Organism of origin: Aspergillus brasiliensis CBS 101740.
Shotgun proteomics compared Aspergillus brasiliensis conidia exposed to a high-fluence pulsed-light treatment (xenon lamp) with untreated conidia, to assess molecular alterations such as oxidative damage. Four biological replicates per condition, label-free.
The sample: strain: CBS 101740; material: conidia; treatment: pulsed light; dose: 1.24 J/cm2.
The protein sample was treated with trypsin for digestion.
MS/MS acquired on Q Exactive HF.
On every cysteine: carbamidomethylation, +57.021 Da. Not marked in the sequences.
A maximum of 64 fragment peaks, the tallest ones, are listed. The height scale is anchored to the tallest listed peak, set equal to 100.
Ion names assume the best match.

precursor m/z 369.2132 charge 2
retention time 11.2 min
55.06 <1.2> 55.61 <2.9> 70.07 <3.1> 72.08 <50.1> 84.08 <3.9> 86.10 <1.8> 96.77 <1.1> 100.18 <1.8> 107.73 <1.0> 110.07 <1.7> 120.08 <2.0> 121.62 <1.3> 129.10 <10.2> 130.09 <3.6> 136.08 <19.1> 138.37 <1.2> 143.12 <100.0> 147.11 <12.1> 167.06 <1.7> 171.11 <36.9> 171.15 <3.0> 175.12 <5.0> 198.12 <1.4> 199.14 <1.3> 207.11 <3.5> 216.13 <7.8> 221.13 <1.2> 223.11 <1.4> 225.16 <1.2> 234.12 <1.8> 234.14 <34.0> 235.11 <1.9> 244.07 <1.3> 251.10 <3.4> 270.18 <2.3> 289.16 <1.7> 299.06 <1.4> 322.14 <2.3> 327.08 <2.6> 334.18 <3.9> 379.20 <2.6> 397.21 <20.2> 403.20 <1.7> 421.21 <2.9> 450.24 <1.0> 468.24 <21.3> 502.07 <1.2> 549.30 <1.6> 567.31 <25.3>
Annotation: 72.08 imm V, 84.08 imm K-NH3, 129.10 y1-H2O, 130.09 y1-NH3, 136.08 imm Y, 143.12 a2, 147.11 y1, 171.11 b2, 171.15 VV-CO internal, 199.14 VV internal, 207.11 AY-CO internal, 216.13 y2-H2O, 223.11 YS-CO internal, 234.14 y2, 235.11 AY internal, 251.10 YS internal, 270.18 b3, 322.14 AYS internal, 334.18 VAY internal, 379.20 y3-H2O, 397.21 y3, 421.21 VAYS internal, 450.24 y4-H2O, 468.24 y4, 549.30 y5-H2O, 567.31 y5
Candidate sequences: {"AVVAYSK": "secure, 99%"}
Modified residues: none
Calculated mass: 736.4119 Da
Cleavages seen: 5 of 6
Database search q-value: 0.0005
Source protein: Nephrocystin 3-like N-terminal domain-containing protein (ASPBRDRAFT_211648, A0A1L9U3L0)
Protein positions: 1005-1011
Taxon: Aspergillus brasiliensis
Order taken from the database: A1-V2